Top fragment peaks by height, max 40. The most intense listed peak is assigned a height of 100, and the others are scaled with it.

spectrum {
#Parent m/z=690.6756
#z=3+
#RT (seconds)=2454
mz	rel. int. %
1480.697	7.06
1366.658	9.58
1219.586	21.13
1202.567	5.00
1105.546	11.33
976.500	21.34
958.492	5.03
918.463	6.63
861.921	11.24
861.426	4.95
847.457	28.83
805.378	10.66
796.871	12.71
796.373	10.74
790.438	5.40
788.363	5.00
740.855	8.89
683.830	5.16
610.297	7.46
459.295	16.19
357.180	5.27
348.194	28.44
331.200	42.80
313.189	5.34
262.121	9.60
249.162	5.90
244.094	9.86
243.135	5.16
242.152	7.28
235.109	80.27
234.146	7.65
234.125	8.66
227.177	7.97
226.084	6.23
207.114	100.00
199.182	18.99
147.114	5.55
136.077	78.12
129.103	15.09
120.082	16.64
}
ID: AYLLQ[Deamidated]NFNEEGTTEKPSK
Probability: 70%
Could also be: AYLLQNFNEEGTTEKPSK at M+1 - 25%
The 1 Da shift has two readings: isotope or deamidation.
Observed mass: 2069.005 Da
Fragment ions for the leading candidate: F immonium (120.082); y1-H2O (129.103); Y immonium (136.077); y1 (147.114); internal LL-CO (199.182); a2 (207.114); internal LL (227.177); internal NF-CO (234.125); y2 (234.146); b2 (235.109); internal LQ[Deamidated] (243.135); internal Q[Deamidated]N (244.094); internal NF (262.121); y3-H2O (313.189); y3 (331.200); b3 (348.194); internal LQ[Deamidated]N (357.180); y4 (459.295); y11^2 (610.297); y12^2 (683.830); y13^2 (740.855); y7 (790.438); y14-H2O^2 (796.373); y14-H2O^2 iso1 (796.871); y14^2 (805.378); y8 (847.457); y15^2 (861.921); y16^2 (918.463); y9-H2O (958.492); y9 (976.500); y10 (1105.546); y11-NH3 (1202.567); y11 (1219.586); y12 (1366.658); y13 (1480.697)

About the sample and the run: Peptides were generated by digestion with trypsin. The mass spectrometer used was Orbitrap Exploris 480, with HCD as the fragmentation method.